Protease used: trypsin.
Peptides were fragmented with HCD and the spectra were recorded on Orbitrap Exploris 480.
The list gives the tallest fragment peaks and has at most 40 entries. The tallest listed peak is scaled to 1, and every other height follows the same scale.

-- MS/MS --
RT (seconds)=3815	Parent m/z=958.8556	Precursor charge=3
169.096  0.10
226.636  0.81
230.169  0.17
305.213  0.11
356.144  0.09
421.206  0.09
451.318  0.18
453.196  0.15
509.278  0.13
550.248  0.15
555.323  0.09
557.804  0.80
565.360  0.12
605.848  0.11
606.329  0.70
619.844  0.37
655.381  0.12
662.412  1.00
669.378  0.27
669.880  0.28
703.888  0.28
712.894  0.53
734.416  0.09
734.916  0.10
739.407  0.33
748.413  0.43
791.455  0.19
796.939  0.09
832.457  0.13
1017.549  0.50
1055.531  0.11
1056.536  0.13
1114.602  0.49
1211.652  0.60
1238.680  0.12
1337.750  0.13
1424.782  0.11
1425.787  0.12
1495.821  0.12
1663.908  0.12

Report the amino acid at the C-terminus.
The residue is lysine (K).

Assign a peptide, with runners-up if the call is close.
(+304.21)-K(+304.21)EENEVSAPAPPPEEPNK(+304.21), probability 0.99

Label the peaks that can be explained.
169.096 is int AP | 305.213 is intact tag | 356.144 is int PEE | 421.206 is int PPPE | 451.318 is y1+ | 453.196 is int PPEE | 509.278 is y6++ | 550.248 is int PPPEE | 555.323 is b4++ | 557.804 is y7++ | 565.360 is y2+ | 606.329 is y8++ | 619.844 is b5++ | 662.412 is y3+ | 669.378 is b6++ | 669.880 is b6++ M+1 | 703.888 is b7-H2O++ | 712.894 is b7++ | 739.407 is b8-H2O++ | 748.413 is b8++ | 791.455 is y4+ | 796.939 is b9++ | 832.457 is b10++ | 1017.549 is y6+ | 1114.602 is y7+ | 1211.652 is y8+ | 1238.680 is b5+ | 1337.750 is b6+ | 1424.782 is b7+ | 1425.787 is b7+ M+1 | 1495.821 is b8+ | 1663.908 is b10+

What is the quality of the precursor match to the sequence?
Expected m/z 958.8604; deviation -5.0 ppm.

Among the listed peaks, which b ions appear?
b4, b5, b6, b7, b8, b9 and b10.